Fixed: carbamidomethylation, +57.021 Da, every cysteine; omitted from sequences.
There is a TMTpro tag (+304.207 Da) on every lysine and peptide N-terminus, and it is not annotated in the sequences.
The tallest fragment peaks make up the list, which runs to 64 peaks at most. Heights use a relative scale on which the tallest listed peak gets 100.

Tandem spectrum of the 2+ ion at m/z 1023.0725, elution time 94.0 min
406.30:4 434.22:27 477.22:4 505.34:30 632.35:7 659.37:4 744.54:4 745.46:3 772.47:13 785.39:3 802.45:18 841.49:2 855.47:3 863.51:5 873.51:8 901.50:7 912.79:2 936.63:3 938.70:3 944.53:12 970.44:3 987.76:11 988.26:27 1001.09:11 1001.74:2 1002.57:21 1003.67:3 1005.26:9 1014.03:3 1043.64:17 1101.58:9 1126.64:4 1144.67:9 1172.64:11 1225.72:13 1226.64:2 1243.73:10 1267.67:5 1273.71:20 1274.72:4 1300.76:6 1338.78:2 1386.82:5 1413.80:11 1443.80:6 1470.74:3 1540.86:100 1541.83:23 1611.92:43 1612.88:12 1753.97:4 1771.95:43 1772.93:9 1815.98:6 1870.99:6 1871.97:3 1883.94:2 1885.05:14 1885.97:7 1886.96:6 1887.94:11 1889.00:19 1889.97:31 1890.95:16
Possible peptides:
- EAPGLTAVTVGLGWDVR (0.99)
Molecular formula: C86[13C]7H150N22[15N]2O27
Precursor mass error: +1.3 ppm
Matched intensity: 74%
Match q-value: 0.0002
Precursor neutral mass: 2044.130 Da
Identified fragments:
406.30 4 a1
434.22 27 b1
477.22 4 a2
505.34 30 b2
632.35 7 y5
659.37 4 b4
744.54 4 a5
745.46 3 y6
772.47 13 b5
785.39 3 y7-NH3
802.45 18 y7
841.49 2 ?
855.47 3 b6-H2O
863.51 5 ?
873.51 8 b6
901.50 7 y8
912.79 2 ?
936.63 3 ?
938.70 3 ?
944.53 12 b7
970.44 3 ?
987.76 11 ?
988.26 27 ?
1001.09 11 ?
1001.74 2 ?
1002.57 21 y9
1003.67 3 y9 isotope
1005.26 9 ?
1014.03 3 precursor-H2O^2
1043.64 17 b8
1101.58 9 y10
1126.64 4 b9-H2O
1144.67 9 b9
1172.64 11 y11
1225.72 13 b10-H2O
1226.64 2 b10-H2O isotope
1243.73 10 b10
1267.67 5 ?
1273.71 20 y12
1274.72 4 y12 isotope
1300.76 6 b11
1338.78 2 ?
1386.82 5 y13
1413.80 11 b12
1443.80 6 y14
1470.74 3 b13
1540.86 100 y15
1541.83 23 y15 isotope
1611.92 43 y16
1612.88 12 y16 isotope
1753.97 4 b15-H2O
1771.95 43 b15
1772.93 9 b15 isotope
1815.98 6 ?
1870.99 6 b16
1871.97 3 b16 isotope
1883.94 2 ?
1885.05 14 ?
1885.97 7 ?
1886.96 6 ?
1887.94 11 ?
1889.00 19 ?
1889.97 31 ?
1890.95 16 ?

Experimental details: Origin (species): Streptomyces formicae. Sample details: material: whole-cell biomass; medium: SFM agar; time: 5 days growth. The sample was digested using trypsin. MS instrument: Orbitrap Eclipse | fragmentation: CID. Fragment masses are of low resolution, good to about 0.5 m/z.